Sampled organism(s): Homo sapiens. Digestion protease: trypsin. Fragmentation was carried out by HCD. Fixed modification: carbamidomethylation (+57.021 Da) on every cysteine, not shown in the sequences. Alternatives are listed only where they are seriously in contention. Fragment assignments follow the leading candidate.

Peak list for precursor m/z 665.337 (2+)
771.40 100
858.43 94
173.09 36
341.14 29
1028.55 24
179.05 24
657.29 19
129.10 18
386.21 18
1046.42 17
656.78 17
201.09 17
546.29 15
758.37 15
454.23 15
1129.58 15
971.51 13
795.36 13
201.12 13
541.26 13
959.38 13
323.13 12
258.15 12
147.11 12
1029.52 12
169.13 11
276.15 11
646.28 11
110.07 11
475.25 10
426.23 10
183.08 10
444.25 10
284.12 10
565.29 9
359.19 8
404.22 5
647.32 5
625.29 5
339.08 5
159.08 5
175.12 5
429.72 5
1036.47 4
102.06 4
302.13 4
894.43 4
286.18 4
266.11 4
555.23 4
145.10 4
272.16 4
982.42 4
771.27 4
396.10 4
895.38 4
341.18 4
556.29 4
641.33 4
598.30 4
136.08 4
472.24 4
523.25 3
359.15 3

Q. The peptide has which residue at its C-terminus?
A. Lysine, i.e. K.

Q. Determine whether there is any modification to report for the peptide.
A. No modification to report.

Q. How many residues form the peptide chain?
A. The peptide is 13 residues long.

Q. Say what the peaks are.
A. a1 = 102.06 | y1-H2O = 129.10 | y1 = 147.11 | internal TG = 159.08 | a2 = 173.09 | b2-H2O = 183.08 | b2 = 201.09 | internal LS = 201.12 | y2-H2O = 258.15 | internal TGL = 272.16 | y2 = 276.15 | b3-H2O = 284.12 | b3 = 302.13 | b4-H2O = 341.14 | b4 = 359.15 | internal TGLS = 359.19 | y7^2+ = 386.21 | y3 = 404.22 | internal LSPQ = 426.23 | y8^2+ = 429.72 | a5 = 444.25 | b5-H2O = 454.23 | b5 = 472.24 | y4 = 475.25 | b6-H2O = 541.26 | y5 = 546.29 | y11-H2O^2+ = 556.29 | y11^2+ = 565.29 | internal PQAAQE = 625.29 | y7 = 771.40 | y8 = 858.43 | y9 = 971.51 | y10 = 1028.55 | y11 = 1129.58

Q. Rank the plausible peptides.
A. EATGLSPQAAQEK, 99%

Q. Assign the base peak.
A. Assignment for m/z 771.40: y7, i.e. the last 7 residues (PQAAQEK), charge 1+.